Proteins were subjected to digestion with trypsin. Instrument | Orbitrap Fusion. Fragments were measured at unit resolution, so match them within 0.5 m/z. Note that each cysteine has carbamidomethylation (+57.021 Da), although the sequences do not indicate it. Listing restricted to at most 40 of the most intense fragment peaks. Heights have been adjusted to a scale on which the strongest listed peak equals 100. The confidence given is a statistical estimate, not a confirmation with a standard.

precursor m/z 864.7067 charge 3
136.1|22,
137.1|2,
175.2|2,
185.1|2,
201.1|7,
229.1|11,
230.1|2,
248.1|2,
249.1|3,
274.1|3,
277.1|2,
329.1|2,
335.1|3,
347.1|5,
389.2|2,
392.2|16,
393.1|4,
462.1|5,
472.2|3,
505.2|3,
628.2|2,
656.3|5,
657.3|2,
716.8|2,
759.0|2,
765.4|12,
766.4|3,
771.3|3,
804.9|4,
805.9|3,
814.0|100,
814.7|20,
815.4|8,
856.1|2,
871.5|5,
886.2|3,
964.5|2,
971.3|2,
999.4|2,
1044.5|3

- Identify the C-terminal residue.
  It is arginine (R).

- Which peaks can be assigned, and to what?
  [(175.2, "y1 +R"), (335.1, "y2 +C"), (472.2, "y3 +H"), (656.3, "y5 +AL"), (771.3, "y6 +D"), (886.2, "y7 +D"), (999.4, "y8 +I"), (716.8, "y12(2+)"), (765.4, "y13(2+) +P"), (814.0, "y14(2+) +P"), (871.5, "y15(2+) +D"), (1044.5, "y18(2+) +CSV"), (229.1, "b2 +DL"), (392.2, "b3 +Y"), (505.2, "b4 +I"), (804.9, "y14-H2O(2+)"), (201.1, "a2"), (136.1, "imm. Y"), (393.1, "b3+i"), (657.3, "y5+i")]

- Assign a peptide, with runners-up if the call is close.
  DLYICSVDPPGCTDIDDALHCR 0.99

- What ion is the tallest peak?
  mz=814.0; ion=y14(2+); description=the last 14 residues (PPGCTDIDDALHCR), charge 2+